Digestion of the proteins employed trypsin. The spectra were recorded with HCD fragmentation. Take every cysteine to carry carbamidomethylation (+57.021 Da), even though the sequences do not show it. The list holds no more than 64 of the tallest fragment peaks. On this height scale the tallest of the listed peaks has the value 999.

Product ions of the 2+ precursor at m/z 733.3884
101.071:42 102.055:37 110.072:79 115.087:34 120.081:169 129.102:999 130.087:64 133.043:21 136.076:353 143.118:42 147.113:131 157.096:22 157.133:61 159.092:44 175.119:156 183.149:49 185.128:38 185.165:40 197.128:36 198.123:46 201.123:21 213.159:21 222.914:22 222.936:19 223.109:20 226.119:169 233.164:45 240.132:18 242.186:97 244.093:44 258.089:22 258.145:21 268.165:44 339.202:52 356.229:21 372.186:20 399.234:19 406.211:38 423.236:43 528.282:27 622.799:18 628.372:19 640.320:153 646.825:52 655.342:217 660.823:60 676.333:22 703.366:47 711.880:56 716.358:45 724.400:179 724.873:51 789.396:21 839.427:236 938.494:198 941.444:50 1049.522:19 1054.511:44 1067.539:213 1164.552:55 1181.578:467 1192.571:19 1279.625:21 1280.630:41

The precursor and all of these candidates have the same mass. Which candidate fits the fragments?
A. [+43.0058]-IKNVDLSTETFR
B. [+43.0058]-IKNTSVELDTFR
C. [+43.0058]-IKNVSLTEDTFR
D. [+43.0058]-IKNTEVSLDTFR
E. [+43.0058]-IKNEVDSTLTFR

The answer is [+43.0058]-IKNEVDSTLTFR, option E.

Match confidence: secure, 99%
Peak labels: 102.055: immonium E, 120.081: immonium F, 129.102: a1+, 157.096: b1+, 175.119: y1+, 244.093: internal NE, 268.165: b2-NH3+, 372.186: internal KNE, 399.234: b3+, 406.211: y3-NH3+, 423.236: y3+, 528.282: b4+, 646.825: y11-NH3++, 655.342: y11++, 724.400: y6+, 724.873: precursor-NH3++, 839.427: y7+, 938.494: y8+, 1049.522: y9-H2O+, 1067.539: y9+, 1164.552: y10-NH3+, 1181.578: y10+